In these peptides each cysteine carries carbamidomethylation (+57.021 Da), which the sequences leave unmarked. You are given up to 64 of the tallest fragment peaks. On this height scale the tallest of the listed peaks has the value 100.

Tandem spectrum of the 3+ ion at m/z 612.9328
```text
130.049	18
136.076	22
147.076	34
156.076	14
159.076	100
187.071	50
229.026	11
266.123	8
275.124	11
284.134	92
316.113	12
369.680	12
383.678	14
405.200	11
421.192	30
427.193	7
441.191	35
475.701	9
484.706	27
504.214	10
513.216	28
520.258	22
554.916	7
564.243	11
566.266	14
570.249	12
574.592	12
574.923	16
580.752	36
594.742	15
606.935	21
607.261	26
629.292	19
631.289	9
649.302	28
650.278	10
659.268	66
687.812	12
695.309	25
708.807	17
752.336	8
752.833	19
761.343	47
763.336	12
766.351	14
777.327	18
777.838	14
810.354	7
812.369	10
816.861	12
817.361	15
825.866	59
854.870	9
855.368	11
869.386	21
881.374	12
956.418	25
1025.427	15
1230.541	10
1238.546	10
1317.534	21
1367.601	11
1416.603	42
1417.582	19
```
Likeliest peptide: KSWEDNQQGDEALDTT
Certainty: tentative, 60%
Alternative assignments: something unlisted [tentative, 40%]
Ion assignments:
```text
130.049	18 <unassigned>
136.076	22 <unassigned>
147.076	34 <unassigned>
156.076	14 <unassigned>
159.076	100 <unassigned>
187.071	50 <unassigned>
229.026	11 <unassigned>
266.123	8 <unassigned>
275.124	11 <unassigned>
284.134	92 <unassigned>
316.113	12 <unassigned>
369.680	12 <unassigned>
383.678	14 <unassigned>
405.200	11 <unassigned>
421.192	30 <unassigned>
427.193	7 <unassigned>
441.191	35 <unassigned>
475.701	9 <unassigned>
484.706	27 <unassigned>
504.214	10 <unassigned>
513.216	28 <unassigned>
520.258	22 <y5>
554.916	7 <unassigned>
564.243	11 <unassigned>
566.266	14 <unassigned>
570.249	12 <unassigned>
574.592	12 <unassigned>
574.923	16 <unassigned>
580.752	36 <unassigned>
594.742	15 <b10^2>
606.935	21 <p-H2O^3>
607.261	26 <p-NH3^3>
629.292	19 <unassigned>
631.289	9 <y6-H2O>
649.302	28 <y6>
650.278	10 <unassigned>
659.268	66 <b11^2>
687.812	12 <unassigned>
695.309	25 <unassigned>
708.807	17 <unassigned>
752.336	8 <unassigned>
752.833	19 <unassigned>
761.343	47 <unassigned>
763.336	12 <unassigned>
766.351	14 <unassigned>
777.327	18 <unassigned>
777.838	14 <unassigned>
810.354	7 <unassigned>
812.369	10 <unassigned>
816.861	12 <unassigned>
817.361	15 <unassigned>
825.866	59 <unassigned>
854.870	9 <unassigned>
855.368	11 <unassigned>
869.386	21 <unassigned>
881.374	12 <unassigned>
956.418	25 <unassigned>
1025.427	15 <unassigned>
1230.541	10 <unassigned>
1238.546	10 <unassigned>
1317.534	21 <b11>
1367.601	11 <unassigned>
1416.603	42 <unassigned>
1417.582	19 <y13-H2O>
```

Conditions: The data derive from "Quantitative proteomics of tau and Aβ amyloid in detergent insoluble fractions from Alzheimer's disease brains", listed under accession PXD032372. Sample source (organism): Homo sapiens. Sample details: material: frontal cortex; clinical group: Alzheimer's disease. Protease for the digest: Lys-N. The measurements used Orbitrap Eclipse as the mass spectrometer and HCD for fragmentation.